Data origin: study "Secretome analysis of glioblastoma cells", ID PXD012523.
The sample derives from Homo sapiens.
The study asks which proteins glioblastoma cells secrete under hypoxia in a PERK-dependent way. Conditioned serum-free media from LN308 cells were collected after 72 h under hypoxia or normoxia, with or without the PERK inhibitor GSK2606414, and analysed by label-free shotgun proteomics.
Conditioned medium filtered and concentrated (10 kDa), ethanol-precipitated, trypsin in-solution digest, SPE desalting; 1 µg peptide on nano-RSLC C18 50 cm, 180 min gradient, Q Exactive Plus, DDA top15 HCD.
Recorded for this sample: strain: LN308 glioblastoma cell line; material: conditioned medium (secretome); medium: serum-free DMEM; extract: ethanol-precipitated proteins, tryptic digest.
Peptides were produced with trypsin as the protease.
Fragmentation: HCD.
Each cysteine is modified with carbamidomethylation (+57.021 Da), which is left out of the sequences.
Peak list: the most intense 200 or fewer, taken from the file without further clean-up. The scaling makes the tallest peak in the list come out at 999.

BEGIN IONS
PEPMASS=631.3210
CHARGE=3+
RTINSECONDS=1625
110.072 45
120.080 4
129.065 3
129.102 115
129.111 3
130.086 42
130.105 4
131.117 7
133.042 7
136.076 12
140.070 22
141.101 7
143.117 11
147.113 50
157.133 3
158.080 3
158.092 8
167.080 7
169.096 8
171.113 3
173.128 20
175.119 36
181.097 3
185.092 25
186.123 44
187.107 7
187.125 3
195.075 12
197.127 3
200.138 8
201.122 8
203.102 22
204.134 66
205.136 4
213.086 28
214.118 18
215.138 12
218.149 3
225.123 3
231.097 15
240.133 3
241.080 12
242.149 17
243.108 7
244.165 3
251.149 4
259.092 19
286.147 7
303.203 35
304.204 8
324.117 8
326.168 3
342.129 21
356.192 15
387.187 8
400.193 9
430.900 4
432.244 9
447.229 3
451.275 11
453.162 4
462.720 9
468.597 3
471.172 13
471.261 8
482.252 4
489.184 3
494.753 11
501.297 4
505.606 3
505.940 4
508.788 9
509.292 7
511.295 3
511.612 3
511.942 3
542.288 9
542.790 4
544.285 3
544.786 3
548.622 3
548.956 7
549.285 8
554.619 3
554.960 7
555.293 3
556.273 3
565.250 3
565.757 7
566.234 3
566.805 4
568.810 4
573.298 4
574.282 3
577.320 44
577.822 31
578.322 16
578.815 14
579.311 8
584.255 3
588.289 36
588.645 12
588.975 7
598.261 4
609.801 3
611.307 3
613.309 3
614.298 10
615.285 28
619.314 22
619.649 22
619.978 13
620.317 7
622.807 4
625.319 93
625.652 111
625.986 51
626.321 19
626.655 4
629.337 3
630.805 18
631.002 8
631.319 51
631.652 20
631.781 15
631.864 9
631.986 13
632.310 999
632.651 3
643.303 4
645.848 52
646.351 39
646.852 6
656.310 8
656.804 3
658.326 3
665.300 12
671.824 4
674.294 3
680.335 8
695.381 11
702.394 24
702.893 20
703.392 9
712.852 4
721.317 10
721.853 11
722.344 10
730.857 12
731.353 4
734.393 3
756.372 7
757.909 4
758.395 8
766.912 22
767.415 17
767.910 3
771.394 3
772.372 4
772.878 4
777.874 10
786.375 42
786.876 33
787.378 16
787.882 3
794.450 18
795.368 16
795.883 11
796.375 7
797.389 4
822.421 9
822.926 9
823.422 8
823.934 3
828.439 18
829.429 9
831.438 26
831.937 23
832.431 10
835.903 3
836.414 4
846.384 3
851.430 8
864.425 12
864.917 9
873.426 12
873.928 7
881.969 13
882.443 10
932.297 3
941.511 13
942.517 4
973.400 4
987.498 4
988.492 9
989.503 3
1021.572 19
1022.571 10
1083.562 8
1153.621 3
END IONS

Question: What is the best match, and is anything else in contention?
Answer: ETEELHHDRVTLEVGK, secure, 99%

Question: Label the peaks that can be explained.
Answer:
- 129.102: y1-H2O+
- 625.652: parent-H2O+++ isotope
- 625.319: parent-H2O+++
- 204.134: y2+
- 645.848: y11++
- 631.319: parent+++
- 625.986: parent-H2O+++ 2nd isotope
- 147.113: y1+
- 110.072: imm. H
- 577.320: y10++
- 186.123: y2-H2O+
- 786.375: b13-H2O++
- 130.086: y1-NH3+
- 646.351: y11++ isotope
- 303.203: y3+
- 786.876: b13-H2O++ isotope
- 577.822: y10++ isotope
- 615.285: b10-NH3++
- 213.086: b2-H2O+
- 831.438: y14++
- 702.394: y12++
- 831.937: y14++ isotope
- 766.912: y13++
- 203.102: a2+
- 342.129: b3-H2O+
- 631.652: parent+++ isotope
- 173.128: VT-CO internal
- 702.893: y12++ isotope
- 626.321: parent-H2O+++ 3rd isotope
- 259.092: EE internal
- 767.415: y13++ isotope
- 578.322: y10++ 2nd isotope
- 787.378: b13-H2O++ 2nd isotope
- 231.097: b2+
- 631.986: parent+++ 2nd isotope
- 881.969: y15++
- 471.172: b4-H2O+
- 241.080: EE-H2O internal
- 873.426: b15++
- 730.857: b12++
- 864.425: b15-H2O++
- 215.138: TL internal
- 721.853: b12-H2O++
- 451.275: y8++
- 832.431: y14++ 2nd isotope
- 722.344: b12-NH3++
- 721.317: b6-H2O+
- 508.788: y9++
- 703.392: y12++ 2nd isotope
- 432.244: y4+
- 822.926: y14-H2O++ isotope
- 822.421: y14-H2O++
- 823.422: y14-H2O++ 2nd isotope
- 758.395: y13-NH3++
- 304.204: y3+ isotope
- 201.122: VT internal
- 187.107: y2-NH3+
- 509.292: y9++ isotope
- 873.928: b15++ isotope
- 646.852: y11++ 2nd isotope
- 205.136: y2+ isotope
- 973.400: b8-H2O+
- 757.909: y13-H2O++
- 130.105: y1-H2O+ isotope
- 731.353: b12++ isotope
- 836.414: b14-NH3++
- 251.149: LH internal
- 568.810: y10-NH3++
- 511.942: y13+++ isotope
- 187.125: y2-H2O+ isotope
- 489.184: b4+
- 1153.621: y10+
- 197.127: TL-H2O internal
- 767.910: y13++ 2nd isotope
- 565.250: b9-H2O++
- 584.255: b5-H2O+
- 511.612: y13+++
- 787.882: b13-H2O++ 3rd isotope
- 835.903: b14-H2O++